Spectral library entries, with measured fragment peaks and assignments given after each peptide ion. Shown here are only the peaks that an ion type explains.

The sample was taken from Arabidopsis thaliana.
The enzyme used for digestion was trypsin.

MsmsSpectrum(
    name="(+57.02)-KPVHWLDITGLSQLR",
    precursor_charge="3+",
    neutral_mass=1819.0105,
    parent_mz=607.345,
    masses=[159.0902, 175.1175, 353.1916, 409.7355, 458.7373, 467.2456, 503.2888, 519.2983, 523.7883, 673.3910, 774.4382, 817.9503, 887.5188, 933.4855, 1002.5437, 1115.6171],
    heights=[33, 41, 23, 17, 17, 64, 44, 35, 17, 100, 94, 26, 27, 26, 50, 24],
    ann=["imm. W", "y1+", "b5++", "b6++", "b7-NH3++", "b7++", "y4+", "b4+", "b8++", "y6+", "y7+", "y14++", "y8+", "b7+", "y9+", "y10+"]
)
Posterior probability: 0.85